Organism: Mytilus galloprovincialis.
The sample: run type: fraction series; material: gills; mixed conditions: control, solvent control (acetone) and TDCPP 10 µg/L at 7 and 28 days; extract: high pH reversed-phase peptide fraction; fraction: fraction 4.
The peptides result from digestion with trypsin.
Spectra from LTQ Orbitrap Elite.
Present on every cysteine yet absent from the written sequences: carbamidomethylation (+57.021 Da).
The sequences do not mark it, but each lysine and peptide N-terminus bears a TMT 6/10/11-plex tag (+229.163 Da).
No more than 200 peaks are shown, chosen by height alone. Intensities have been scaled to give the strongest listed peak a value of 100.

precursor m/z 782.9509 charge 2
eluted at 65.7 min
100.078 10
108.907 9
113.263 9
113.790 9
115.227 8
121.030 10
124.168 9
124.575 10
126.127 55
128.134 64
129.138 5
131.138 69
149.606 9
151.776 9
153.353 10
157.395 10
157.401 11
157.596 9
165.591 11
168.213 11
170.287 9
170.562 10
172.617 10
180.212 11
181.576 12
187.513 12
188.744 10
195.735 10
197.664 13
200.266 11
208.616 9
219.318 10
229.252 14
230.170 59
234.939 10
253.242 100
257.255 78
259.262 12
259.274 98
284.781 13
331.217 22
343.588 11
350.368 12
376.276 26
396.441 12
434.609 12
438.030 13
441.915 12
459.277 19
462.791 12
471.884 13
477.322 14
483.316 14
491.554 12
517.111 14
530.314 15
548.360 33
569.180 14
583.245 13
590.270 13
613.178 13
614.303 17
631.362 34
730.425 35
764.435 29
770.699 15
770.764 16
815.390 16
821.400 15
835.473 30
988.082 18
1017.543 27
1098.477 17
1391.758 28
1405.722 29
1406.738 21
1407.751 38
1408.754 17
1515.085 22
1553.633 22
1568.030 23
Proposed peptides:
- TQATVATDATK	very strong
Elemental formula: C61[13C]8H119N15[15N]2O23
Monoisotopic mass: 1563.8874 Da
Share of listed intensity explained: 33%
Backbone bonds with an ion: 9 of 10
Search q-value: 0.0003
Source protein: 26S proteasome regulatory subunit N2 (MGAL_10B036886, A0A8B6FQD5)
Position in protein: 295-305
Measured neutral mass: 1563.887 Da
Order not shown by the fragments: T7-D8
Identified fragments:
* 376.276 = y1 +K
* 477.322 = y2 +T
* 548.360 = y3 +A
* 764.435 = y5 +TD
* 835.473 = y6 +A
* 331.217 = b1 +T
* 459.277 = b2 +Q
* 530.314 = b3 +A
* 631.362 = b4 +T
* 730.425 = b5 +V
* 1017.543 = b8 +ATD
* 230.170 = whole tag
* 126.127 = reporter ion
* 128.134 = reporter ion
* 129.138 = reporter ion
* 131.138 = reporter ion